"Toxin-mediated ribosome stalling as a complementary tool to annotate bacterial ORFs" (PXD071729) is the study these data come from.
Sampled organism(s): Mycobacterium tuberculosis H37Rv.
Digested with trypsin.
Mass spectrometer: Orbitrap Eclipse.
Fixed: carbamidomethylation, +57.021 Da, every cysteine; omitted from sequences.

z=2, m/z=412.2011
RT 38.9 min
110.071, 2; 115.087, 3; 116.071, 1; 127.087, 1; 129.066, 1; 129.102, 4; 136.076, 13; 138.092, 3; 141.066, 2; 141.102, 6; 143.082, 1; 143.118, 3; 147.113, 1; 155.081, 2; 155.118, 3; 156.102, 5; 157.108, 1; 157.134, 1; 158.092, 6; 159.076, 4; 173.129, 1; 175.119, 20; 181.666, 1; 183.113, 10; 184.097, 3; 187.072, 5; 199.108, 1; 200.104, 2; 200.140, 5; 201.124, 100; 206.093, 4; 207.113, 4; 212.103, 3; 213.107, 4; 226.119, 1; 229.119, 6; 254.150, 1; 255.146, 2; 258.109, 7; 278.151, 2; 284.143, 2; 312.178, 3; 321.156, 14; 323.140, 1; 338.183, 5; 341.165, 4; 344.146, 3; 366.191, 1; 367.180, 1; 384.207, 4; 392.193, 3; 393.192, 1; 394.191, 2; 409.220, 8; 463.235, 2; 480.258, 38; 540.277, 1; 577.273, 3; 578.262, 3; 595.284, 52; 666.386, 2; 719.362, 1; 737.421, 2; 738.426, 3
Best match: DLDAAYR
Reliability: near certain, 99%
Mods: none | Elemental formula: C35H54N10O13 | Error: +0.6 ppm | Explained intensity: 73% | Protein match: Glutamyl-tRNA(Gln) amidotransferase subunit A (gatA, P9WQA1) | Location: 397-403 | Organism: Mycobacterium tuberculosis
Ion assignments: a2 = 201.12, y5 = 595.28, y4 = 480.26, y1 = 175.12, y2-NH3 = 321.16, imm. Y = 136.08, y3 = 409.22, DAA internal = 258.11, y1-NH3 = 158.09, b2 = 229.12, y2 = 338.18, DA internal = 187.07, DA-CO internal = 159.08, y3-NH3 = 392.19, b3 = 344.15, y5-H2O = 577.27, y5-NH3 = 578.26, AA-CO internal = 115.09, y4-NH3 = 463.24, y1-H2O = 157.11, AA internal = 143.08